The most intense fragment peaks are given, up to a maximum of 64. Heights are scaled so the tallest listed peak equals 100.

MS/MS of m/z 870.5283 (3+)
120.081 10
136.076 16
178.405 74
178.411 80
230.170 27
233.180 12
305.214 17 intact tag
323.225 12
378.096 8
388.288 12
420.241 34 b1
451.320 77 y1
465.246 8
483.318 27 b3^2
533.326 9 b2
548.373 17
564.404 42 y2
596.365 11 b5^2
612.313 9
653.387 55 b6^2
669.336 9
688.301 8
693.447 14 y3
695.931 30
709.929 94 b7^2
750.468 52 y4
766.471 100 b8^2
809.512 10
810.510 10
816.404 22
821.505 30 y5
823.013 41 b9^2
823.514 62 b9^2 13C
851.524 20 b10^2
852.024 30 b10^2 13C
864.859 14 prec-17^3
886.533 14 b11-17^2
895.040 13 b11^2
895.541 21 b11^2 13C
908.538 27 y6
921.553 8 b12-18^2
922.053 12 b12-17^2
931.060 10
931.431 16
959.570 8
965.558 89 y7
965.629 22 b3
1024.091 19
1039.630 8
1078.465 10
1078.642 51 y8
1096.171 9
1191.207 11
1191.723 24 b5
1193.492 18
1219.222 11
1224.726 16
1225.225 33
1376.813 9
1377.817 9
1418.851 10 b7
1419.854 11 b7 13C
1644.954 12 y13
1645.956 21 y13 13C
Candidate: [TMTpro]-DIK[TMTpro]PENLLLGSAGELK[TMTpro], 99%
Precursor error: +0.4 ppm | Share of listed intensity explained: 66% | Bonds covered: 14 of 15 | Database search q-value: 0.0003 | Protein: Aurora kinase A (AURKA, O14965) | Location: 256-271 | Stretches of unproven order: P4-E5

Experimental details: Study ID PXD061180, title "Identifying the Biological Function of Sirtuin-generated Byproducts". The sample derives from Homo sapiens. The sample: strain: HCT116; material: cell lysate; extract: soluble fraction after 48-58 °C heat gradient; multiplexed treatments: water control, O-acetyl-ADP-ribose, ADP-ribose, nicotinamide, NAD, AMP (1 mM each). Digest: trypsin. Acquired on Orbitrap Fusion Lumos with HCD.